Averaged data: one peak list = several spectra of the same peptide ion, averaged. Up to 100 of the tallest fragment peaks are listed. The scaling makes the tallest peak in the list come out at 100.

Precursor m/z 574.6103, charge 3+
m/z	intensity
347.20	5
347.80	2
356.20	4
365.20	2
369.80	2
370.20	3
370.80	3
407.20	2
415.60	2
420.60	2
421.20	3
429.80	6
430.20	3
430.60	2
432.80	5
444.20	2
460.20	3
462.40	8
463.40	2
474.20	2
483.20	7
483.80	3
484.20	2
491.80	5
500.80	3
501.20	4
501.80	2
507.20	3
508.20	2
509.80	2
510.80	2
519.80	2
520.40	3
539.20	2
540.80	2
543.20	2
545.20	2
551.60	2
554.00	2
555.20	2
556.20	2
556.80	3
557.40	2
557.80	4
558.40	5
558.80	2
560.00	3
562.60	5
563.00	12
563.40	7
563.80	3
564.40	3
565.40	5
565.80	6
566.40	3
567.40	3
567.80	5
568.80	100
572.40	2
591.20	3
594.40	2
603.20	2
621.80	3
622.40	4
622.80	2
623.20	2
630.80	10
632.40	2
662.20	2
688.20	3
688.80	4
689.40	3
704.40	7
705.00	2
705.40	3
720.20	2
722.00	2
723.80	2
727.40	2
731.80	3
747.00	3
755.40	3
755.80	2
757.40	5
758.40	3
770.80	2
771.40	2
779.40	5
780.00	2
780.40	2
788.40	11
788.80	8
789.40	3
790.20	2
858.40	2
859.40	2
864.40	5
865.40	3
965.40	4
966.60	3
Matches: {"HQLQSYTC[+57.0215]EIDSLK": "99%"}
Backbone bonds with an ion: 7 of 13
Assignments:
347.20 y3
704.40 y6
864.40 y7
965.40 y8
507.20 b4
757.40 b6
858.40 b7
630.80 b10 2+
788.40 b13 2+
568.80 precursor-H2O 3+
758.40 b6 13C
865.40 y7 13C

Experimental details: Sample: Danio rerio. The fragments were produced by CID. Fragment m/z values are accurate only to about 0.5.